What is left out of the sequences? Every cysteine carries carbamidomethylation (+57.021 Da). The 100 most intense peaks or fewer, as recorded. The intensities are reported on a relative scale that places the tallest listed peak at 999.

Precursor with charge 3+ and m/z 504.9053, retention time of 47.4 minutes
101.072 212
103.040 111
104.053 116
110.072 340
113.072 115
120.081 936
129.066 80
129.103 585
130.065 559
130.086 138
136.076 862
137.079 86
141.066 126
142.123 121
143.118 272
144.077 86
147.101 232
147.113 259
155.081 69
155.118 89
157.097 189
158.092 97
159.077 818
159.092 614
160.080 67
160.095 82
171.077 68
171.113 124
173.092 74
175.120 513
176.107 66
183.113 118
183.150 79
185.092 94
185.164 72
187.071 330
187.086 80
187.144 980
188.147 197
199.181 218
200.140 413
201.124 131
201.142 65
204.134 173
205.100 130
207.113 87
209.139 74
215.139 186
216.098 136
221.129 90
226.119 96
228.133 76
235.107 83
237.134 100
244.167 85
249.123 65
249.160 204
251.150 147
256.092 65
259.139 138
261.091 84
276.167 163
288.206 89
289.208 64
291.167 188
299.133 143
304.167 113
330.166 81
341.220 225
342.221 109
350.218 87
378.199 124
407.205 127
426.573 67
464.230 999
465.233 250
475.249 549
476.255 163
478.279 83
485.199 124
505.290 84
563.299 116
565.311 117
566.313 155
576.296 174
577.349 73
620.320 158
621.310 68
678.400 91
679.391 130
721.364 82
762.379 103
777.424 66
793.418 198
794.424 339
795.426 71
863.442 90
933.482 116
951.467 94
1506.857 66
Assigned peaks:
- 147.113: y_1
- 204.134: y_2
- 291.167: y_3
- 378.199: y_4
- 475.249: y_5
- 576.296: y_6
- 762.379: y_7
- 187.071: b_2
- 129.103: y_1-H2O
- 130.086: y_1-NH3
- 256.092: b_3-H2O
- 485.199: b_6-H2O
- 159.077: a_2
- 216.098: int ASG
- 120.081: immonium F
- 159.092: immonium W
- 160.080: a_2+i
- 160.095: immonium W+i
- 476.255: y_5+i
ID: DASGATFTWTPSSGK
Certainty: near certain, 99%
Modifications: none
Molecular formula: C66H97N17O24
Mass error: +3.2 ppm
Matched intensity: 30%
Bonds covered: 8 of 14
Stretches of unproven order: D1-A2, S3-T8
Likely co-fragmented peptide: NLLHVTDTGVGMTR (3+), giving y_1 175.120, b_2 228.133, y_2 276.167, b_3 341.220, y_3 407.205, y_4 464.230, b_4 478.279, y_5 563.299, b_5 577.349, y_6 620.320, b_6 678.400, y_7 721.364, b_7 793.418

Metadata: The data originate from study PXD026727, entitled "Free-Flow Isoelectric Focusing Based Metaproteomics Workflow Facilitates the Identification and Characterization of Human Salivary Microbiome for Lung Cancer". A metaproteomics workflow combining differential centrifugation, filtration and free-flow isoelectric focusing (FFIEF) was developed to reduce host interference and enrich low-abundant bacteria in saliva. Pooled saliva microbiome samples from healthy subjects and lung cancer patients were fractionated into 8 FFIEF fractions and compared to characterise lung cancer-associated bacteria and functions. The proteins were cleaved with trypsin. Instrument = Q Exactive Plus; fragmentation = HCD.